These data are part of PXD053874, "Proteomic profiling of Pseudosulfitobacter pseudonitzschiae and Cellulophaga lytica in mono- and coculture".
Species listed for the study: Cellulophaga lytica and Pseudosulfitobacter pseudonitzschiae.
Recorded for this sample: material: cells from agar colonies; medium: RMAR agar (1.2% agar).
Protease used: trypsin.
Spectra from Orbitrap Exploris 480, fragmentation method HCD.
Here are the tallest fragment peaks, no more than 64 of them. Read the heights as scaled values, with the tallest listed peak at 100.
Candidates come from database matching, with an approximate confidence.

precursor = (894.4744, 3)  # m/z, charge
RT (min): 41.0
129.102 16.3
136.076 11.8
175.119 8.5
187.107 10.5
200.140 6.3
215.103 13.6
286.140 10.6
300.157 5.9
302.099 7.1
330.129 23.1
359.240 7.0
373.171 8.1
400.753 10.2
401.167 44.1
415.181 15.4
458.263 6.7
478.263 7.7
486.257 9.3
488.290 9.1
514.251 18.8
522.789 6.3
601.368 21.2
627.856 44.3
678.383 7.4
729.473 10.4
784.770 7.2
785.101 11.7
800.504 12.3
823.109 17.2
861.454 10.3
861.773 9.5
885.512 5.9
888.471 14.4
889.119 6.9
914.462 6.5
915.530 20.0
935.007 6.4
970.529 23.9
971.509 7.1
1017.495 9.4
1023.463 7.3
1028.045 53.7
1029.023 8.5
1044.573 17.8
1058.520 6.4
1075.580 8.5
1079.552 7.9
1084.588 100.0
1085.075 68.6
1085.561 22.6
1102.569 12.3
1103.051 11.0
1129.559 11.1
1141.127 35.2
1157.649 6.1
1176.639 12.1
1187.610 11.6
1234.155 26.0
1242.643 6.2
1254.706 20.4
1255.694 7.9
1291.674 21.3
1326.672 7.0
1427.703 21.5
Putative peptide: VDDAIIDALRDETPLEDAKLEALR
Est. probability: 99%
Competing matches: none in contention
Modifications: none
Molecular formula: C115H193N31O42
Matched intensity: 73%
Cleavages seen: 19 of 23
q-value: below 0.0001
Precursor neutral mass: 2680.401 Da
Order taken from the database: L9-E12, A22-L23
Assigned peaks:
| m/z | ion |
|---|---|
| 1084.588 | y19^2+ |
| 1028.045 | y18^2+ |
| 627.856 | y11^2+ |
| 401.167 | b4 |
| 1141.127 | y20^2+ |
| 1234.155 | y22^2+ |
| 970.529 | y17^2+ |
| 330.129 | b3 |
| 1427.703 | b13 |
| 1291.674 | y23^2+ |
| 601.368 | y5 |
| 1254.706 | y11 |
| 915.530 | y8 |
| 514.251 | b5 |
| 1044.573 | y9 |
| 823.109 | y22^3+ |
| 415.181 | internal DDAI |
| 888.471 | precursor-18^3+ |
| 215.103 | b2 |
| 800.504 | y7 |
| 1176.639 | y21^2+ |
| 785.101 | y21^3+ isotope |
| 187.107 | a2 |
| 729.473 | y6 |
| 861.454 | y23^3+ |
| 400.753 | y7^2+ |
| 486.257 | a5 |
| 488.290 | y4 |
| 1075.580 | y19-18^2+ |
| 175.119 | y1 |
| 373.171 | a4 |
| 678.383 | y12^2+ |
| 784.770 | y21^3+ |
| 302.099 | internal DDA |
| 359.240 | y3 |
| 1326.672 | b12 |
| 458.263 | y8^2+ |
| 935.007 | y16^2+ |
| 522.789 | y9^2+ |
| 200.140 | internal AK |
| 1157.649 | y10 |
| 300.157 | internal DAI |